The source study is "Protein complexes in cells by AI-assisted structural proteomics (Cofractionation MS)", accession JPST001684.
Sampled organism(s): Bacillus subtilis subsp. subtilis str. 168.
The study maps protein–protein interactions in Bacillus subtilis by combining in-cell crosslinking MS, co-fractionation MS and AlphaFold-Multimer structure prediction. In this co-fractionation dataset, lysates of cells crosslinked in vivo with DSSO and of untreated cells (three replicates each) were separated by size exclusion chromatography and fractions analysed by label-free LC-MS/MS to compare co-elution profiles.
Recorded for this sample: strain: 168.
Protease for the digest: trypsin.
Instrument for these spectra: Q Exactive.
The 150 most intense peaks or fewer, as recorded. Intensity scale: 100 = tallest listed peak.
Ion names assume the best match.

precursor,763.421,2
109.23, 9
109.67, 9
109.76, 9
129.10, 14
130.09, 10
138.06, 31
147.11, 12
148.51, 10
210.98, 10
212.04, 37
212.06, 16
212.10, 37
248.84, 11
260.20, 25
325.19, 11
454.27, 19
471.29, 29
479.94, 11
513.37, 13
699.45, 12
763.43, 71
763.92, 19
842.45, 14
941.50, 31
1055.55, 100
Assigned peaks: y1 = 147.11 | y2 = 260.20 | y4 = 471.29 | b8 = 842.45 | b9 = 941.50 | b10 = 1055.55 | y1-H2O = 129.10 | y1-NH3 = 130.09 | y4-NH3 = 454.27 | internal-NP = 212.10 | internal-PNL = 325.19
Peptide matches:
#1 VVAREEGTVNPNLK: probable
PTMs: none
Share of listed intensity explained: 53%
Protein's organism: Bacillus subtilis
Residues the ladder does not order: V1-T8, P11-N12